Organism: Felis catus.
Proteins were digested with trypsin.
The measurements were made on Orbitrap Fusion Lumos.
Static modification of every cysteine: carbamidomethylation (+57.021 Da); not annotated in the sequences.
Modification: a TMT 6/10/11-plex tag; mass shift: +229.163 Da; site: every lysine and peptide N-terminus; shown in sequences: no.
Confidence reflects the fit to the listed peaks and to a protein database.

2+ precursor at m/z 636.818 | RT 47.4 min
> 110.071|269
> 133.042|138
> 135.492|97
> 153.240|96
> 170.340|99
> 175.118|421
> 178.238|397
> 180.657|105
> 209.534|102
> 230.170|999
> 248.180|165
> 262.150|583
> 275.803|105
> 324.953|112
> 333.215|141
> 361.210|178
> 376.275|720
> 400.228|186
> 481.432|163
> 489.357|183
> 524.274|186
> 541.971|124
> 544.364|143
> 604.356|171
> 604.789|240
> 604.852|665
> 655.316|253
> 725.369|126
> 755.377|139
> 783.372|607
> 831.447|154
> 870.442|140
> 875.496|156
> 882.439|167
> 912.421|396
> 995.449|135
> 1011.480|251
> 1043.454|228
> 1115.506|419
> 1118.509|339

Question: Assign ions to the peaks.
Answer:
175.12,y1
230.17,tag ion
262.15,y2
333.22,a1
361.21,b1
524.27,b2
655.32,b3
755.38,a4
783.37,b4
882.44,b5
912.42,y7
1011.48,b6

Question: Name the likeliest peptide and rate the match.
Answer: MYMQVESR - confident, 99%